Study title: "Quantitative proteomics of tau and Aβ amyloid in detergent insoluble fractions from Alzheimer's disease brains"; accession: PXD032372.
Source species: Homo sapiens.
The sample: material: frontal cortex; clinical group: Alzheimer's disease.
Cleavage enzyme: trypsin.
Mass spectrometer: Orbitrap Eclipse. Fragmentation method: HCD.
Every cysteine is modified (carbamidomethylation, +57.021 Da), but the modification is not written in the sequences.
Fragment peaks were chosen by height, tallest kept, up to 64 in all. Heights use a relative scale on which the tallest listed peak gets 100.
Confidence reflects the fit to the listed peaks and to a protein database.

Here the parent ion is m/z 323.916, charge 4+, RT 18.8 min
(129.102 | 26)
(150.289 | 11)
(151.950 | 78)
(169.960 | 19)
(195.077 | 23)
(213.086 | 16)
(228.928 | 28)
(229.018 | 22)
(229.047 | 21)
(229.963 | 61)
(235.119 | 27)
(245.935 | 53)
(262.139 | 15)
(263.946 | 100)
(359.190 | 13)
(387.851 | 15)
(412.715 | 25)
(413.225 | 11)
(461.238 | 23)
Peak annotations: [(262.139, "y2"), (359.190, "y3"), (412.715, "y7++"), (461.238, "y8++"), (129.102, "y1-H2O")]
Peptide: IEEPHEAKPDK
Reliability: fairly high
Modified residues: none; Molecular formula: C56H89N15O20; Calculated mass: 1291.6408 Da; From protein: Microtubule-associated protein 2 (MAP2, P11137); Protein positions: 368-378